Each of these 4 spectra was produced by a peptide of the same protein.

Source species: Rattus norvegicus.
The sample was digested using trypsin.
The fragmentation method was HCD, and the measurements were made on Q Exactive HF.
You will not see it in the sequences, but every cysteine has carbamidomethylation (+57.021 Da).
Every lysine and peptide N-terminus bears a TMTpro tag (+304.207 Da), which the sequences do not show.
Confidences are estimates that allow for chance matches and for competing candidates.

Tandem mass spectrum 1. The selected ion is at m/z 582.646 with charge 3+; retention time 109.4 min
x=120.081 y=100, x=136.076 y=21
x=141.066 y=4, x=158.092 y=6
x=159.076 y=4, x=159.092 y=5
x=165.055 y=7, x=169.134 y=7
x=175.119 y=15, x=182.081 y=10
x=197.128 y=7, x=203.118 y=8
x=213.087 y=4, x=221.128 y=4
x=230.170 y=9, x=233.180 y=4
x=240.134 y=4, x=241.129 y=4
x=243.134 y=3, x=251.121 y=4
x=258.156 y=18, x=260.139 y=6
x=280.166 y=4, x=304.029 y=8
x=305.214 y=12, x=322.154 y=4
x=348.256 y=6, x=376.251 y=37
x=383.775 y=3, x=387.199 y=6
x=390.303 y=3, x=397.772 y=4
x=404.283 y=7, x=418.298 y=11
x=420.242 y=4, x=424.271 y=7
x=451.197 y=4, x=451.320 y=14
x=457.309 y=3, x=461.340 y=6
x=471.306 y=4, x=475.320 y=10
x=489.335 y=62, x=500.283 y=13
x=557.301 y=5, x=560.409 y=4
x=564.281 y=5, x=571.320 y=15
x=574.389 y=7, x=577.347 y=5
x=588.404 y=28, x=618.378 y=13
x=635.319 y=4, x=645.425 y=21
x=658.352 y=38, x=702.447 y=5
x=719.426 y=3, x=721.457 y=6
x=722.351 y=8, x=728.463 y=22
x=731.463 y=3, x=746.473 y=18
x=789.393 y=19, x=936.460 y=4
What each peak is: imm F at 120.081; int GT-H2O at 141.066; y1-NH3 at 158.092; int GT at 159.076; y1 at 175.119; int LE at 243.134; y2-CH4SO at 258.156; cleaved tag at 305.214; y2 at 322.154; a1 at 348.256; b1 at 376.251; y3-CH4SO at 387.199; y3 at 451.197; a2 at 461.340; b2 at 489.335; y4-CH4SO at 500.283; a3 at 560.409; y4 at 564.281; y5-CH4SO at 571.320; b3 at 588.404; y5 at 635.319; b4 at 645.425; y6-CH4SO at 658.352; y6 at 722.351; b5-H2O at 728.463; b5 at 746.473; y7-CH4SO at 789.393; y8-CH4SO at 936.460
Call: ALVGTFMSALEM[+15.9949]R
Reliability: 99%

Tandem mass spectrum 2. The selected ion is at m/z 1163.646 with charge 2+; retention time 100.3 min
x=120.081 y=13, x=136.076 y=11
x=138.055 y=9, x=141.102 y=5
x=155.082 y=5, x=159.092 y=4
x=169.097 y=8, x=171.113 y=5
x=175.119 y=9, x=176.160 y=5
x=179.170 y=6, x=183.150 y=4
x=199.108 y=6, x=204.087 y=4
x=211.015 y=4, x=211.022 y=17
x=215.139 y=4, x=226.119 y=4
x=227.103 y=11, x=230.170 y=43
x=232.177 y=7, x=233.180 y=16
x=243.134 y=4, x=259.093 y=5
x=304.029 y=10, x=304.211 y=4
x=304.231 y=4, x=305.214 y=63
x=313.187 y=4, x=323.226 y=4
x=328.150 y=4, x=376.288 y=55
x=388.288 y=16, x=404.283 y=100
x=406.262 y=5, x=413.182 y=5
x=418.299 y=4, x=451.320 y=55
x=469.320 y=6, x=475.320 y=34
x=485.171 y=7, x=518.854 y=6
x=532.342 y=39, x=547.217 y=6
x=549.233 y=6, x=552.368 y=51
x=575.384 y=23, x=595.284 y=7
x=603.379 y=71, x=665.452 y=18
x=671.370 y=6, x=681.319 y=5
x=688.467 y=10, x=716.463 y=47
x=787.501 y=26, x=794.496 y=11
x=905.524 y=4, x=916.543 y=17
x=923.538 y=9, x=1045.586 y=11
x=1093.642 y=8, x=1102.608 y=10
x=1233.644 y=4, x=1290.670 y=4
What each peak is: int GL at 171.113; int IT at 215.139; int LE at 243.134; int EE at 259.093; cleaved tag at 305.214; int AGAL at 313.187; a1 at 376.288; b1 at 404.283; y1 at 451.320; b2 at 475.320; b3 at 532.342; y2 at 552.368; a4 at 575.384; b4 at 603.379; y3 at 665.452; a5 at 688.467; b5 at 716.463; b6 at 787.501; y4 at 794.496; y5-H2O at 905.524; b7 at 916.543; y5 at 923.538; b8 at 1045.586; y7 at 1093.642; b9 at 1102.608; b10 at 1233.644; b11 at 1290.670
Call: VAGALAEEGMGLEEITK
Reliability: 99%

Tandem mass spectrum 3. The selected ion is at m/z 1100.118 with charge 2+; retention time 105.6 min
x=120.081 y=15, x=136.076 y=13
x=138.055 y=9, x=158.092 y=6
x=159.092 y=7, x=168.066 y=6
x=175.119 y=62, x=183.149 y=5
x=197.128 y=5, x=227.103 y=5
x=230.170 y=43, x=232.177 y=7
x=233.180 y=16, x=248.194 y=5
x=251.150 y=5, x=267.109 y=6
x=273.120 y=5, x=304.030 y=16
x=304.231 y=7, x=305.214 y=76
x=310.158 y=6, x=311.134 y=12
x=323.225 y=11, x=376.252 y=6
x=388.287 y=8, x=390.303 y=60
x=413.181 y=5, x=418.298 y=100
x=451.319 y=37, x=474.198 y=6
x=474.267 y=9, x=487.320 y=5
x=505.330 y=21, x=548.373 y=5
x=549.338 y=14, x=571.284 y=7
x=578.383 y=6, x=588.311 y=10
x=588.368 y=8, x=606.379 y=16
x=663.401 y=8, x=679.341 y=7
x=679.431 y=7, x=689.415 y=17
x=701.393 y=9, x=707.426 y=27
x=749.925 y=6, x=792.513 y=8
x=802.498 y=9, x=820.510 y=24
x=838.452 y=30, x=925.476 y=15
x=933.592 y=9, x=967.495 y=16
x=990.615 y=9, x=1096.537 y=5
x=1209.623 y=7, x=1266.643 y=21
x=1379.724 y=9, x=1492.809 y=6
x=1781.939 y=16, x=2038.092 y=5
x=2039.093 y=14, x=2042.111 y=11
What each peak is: y1-NH3 at 158.092; y1 at 175.119; int HL at 251.150; int EH at 267.109; y2-NH3 at 273.120; cleaved tag at 305.214; a1 at 390.303; b1 at 418.298; y4 at 474.267; b2-H2O at 487.320; b2 at 505.330; y5-NH3 at 571.284; a3 at 578.383; y5 at 588.311; b3-H2O at 588.368; b3 at 606.379; a4 at 679.431; b4-H2O at 689.415; y6 at 701.393; b4 at 707.426; b11²⁺ at 749.925; a5 at 792.513; b5-H2O at 802.498; b5 at 820.510; y7 at 838.452; b6 at 933.592; y8 at 967.495; b7 at 990.615; y9 at 1096.537; y10 at 1209.623; y11 at 1266.643; y12 at 1379.724; y13 at 1492.809; y16 at 1781.939
Call: ISTTLIGLEEHLNALDR
Reliability: 99%

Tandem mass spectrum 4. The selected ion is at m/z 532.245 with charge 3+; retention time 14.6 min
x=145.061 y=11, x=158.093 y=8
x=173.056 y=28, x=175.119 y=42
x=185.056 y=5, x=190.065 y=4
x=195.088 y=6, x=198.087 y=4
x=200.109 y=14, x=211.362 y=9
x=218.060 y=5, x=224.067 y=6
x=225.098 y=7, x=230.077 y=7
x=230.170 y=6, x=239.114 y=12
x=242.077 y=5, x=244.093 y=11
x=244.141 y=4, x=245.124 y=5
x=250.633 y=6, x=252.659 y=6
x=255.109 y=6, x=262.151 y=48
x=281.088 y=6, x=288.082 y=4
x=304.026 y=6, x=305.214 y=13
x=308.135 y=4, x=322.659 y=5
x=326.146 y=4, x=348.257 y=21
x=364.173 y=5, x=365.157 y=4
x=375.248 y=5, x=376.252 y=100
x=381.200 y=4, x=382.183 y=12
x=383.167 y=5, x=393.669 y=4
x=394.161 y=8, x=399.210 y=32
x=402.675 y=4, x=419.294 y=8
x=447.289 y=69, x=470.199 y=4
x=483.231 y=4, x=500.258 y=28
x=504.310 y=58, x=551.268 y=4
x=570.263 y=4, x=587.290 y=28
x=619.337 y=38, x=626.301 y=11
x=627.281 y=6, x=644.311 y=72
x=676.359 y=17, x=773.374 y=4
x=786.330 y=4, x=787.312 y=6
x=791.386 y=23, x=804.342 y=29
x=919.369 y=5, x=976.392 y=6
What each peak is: int GS at 145.061; y1-NH3 at 158.093; int GD at 173.056; y1 at 175.119; int CG-CO at 190.065; y3²⁺ at 200.109; int CG at 218.060; int HS at 225.098; int GDG at 230.077; int TH at 239.114; int AGD at 244.093; y2-H2O at 244.141; y2-NH3 at 245.124; y4²⁺ at 250.633; y2 at 262.151; int DGD at 288.082; cleaved tag at 305.214; int STH-H2O at 308.135; y6²⁺ at 322.659; int STH at 326.146; a1 at 348.257; b1 at 376.252; y3-H2O at 381.200; y3-NH3 at 382.183; int GSTH at 383.167; y7-H2O²⁺ at 393.669; y7-NH3²⁺ at 394.161; y3 at 399.210; y7²⁺ at 402.675; a2 at 419.294; b2 at 447.289; y4-NH3 at 483.231; y4 at 500.258; b3 at 504.310; y5-NH3 at 570.263; y5 at 587.290; b4 at 619.337; y6-H2O at 626.301; y6-NH3 at 627.281; y6 at 644.311; b5 at 676.359; b6-H2O at 773.374; y7-H2O at 786.330; y7-NH3 at 787.312; b6 at 791.386; y7 at 804.342; y8 at 919.369; y9 at 976.392
Call: AAGDGDCGSTHSR
Reliability: 99%

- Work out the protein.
  Triokinase/FMN cyclase (Tkfc, Q4KLZ6).

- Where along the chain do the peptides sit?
  VAGALAEEGMGLEEITK (163-179), ALVGTFMSALEMR (298-310), ISTTLIGLEEHLNALDR (381-397), AAGDGDCGSTHSR (398-410).

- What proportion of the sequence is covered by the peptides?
  That is 60 of 578 residues, so 10%.